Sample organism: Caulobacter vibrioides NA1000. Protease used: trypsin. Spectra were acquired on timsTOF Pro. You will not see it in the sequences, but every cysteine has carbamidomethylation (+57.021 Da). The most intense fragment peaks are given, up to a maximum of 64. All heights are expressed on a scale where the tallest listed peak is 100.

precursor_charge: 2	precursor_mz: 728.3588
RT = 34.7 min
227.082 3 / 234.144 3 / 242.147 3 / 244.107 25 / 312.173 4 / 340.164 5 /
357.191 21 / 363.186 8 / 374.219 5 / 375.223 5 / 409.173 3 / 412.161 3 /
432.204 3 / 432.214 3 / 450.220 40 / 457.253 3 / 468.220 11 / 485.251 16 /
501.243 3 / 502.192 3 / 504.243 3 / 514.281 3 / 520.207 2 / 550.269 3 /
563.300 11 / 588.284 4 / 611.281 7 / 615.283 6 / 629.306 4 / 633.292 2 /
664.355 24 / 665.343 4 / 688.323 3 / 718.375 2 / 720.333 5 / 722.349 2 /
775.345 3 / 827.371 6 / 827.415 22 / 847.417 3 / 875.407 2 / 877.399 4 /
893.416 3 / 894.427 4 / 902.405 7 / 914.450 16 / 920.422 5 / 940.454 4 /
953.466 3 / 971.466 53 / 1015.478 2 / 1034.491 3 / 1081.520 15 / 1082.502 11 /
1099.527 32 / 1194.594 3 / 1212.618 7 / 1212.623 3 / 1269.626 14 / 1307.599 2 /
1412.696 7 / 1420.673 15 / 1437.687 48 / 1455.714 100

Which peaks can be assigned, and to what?
234.144: y2, 244.107: b2, 357.191: b3, 363.186: y3, 409.173: GSYT internal, 432.204: y4-H2O, 450.220: y4, 457.253: a4, 468.220: b4-NH3, 485.251: b4, 550.269: y10 2+, 563.300: y5, 629.306: b6, 664.355: y6, 775.345: b7-NH3, 827.415: y7, 875.407: b8-H2O, 893.416: b8, 914.450: y8, 953.466: y9-H2O, 971.466: y9, 1081.520: y10-H2O, 1082.502: y10-NH3, 1099.527: y10, 1194.594: y11-H2O, 1212.618: y11, 1269.626: y12, 1455.714: precursor

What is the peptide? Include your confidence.
WGLQGSYTISESK
Probability: 99%
Next best: none close

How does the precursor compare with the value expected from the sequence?
m/z calculated: 728.3594. Resulting error: -0.8 ppm.

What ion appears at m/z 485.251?
The m/z 485.251 peak is b4, meaning the first 4 residues (WGLQ), charge 1+.

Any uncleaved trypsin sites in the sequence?
Count: 0.